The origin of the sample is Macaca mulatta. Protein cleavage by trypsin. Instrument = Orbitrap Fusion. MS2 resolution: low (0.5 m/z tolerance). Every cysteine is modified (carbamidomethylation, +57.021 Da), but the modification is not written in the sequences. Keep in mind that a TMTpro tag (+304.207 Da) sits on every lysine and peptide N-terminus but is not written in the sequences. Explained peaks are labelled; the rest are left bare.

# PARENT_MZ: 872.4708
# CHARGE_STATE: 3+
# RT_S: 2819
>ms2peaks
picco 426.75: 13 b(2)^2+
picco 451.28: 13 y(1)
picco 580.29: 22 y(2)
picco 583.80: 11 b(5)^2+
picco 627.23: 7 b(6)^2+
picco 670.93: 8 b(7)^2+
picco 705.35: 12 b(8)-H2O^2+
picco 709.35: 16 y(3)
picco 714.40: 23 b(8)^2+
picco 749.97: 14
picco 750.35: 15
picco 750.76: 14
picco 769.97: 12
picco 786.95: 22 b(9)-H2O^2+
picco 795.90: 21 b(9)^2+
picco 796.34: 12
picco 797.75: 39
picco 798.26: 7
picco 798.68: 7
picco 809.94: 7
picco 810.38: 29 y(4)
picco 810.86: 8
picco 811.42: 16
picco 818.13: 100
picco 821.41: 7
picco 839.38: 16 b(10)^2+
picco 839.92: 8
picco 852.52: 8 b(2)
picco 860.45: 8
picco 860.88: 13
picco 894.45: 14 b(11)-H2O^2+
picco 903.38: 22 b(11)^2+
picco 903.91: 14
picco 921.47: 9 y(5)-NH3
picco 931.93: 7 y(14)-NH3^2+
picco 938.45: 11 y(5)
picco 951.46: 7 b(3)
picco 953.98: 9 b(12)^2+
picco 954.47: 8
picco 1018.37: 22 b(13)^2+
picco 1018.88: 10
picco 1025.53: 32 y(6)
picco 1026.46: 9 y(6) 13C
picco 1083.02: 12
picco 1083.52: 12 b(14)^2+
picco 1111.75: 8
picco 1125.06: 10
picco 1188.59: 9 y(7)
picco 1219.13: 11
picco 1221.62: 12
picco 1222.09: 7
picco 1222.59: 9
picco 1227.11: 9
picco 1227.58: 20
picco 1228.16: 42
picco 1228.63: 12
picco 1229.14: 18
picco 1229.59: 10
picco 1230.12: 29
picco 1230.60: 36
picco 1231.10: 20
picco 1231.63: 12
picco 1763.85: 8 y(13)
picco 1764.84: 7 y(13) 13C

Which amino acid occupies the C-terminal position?
Lysine (K)

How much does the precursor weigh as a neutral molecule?
2614.391 Da, i.e. (m/z − 1.00728) × 3.

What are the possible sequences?
KDVSQSSSYSQTEEK
P(correct): 99%
Alternative assignments: nothing close

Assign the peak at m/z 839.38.
Peak at m/z 839.38, assigned b(10)^2+: the first 10 residues (KDVSQSSSYS), charge 2+.